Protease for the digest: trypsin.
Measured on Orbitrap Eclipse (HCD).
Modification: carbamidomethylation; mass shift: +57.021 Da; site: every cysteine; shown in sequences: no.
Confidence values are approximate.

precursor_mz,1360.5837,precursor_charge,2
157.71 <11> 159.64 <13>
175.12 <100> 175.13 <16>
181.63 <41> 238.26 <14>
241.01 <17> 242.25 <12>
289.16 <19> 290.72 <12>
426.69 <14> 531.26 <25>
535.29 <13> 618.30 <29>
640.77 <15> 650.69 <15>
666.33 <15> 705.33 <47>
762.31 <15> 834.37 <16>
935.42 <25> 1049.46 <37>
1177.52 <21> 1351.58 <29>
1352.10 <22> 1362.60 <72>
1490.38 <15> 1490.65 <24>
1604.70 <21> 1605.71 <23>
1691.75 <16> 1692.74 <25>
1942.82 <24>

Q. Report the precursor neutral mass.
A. 2719.153 Da, obtained as 2 × (m/z − 1.00728).

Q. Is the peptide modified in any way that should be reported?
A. No modification to report.

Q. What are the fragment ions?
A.
175.12 y1 +R
289.16 y3 +GG
531.26 y6 +GGQ
618.30 y7 +S
705.33 y8 +S
834.37 y9 +E
935.42 y10 +T
1049.46 y11 +N
1177.52 y12 +Q
1362.60 y14 +GQ
1490.65 y15 +Q
1604.70 y16 +N
1691.75 y17 +S
762.31 b7-NH3
1351.58 p-H2O^2+
1605.71 y16 isotope
1692.74 y17 isotope

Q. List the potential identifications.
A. QSSYGQQSYSNQGQQNTESSGGQGGR (high)

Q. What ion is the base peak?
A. The m/z 175.12 peak is y1, meaning the last residue (R), charge 1+.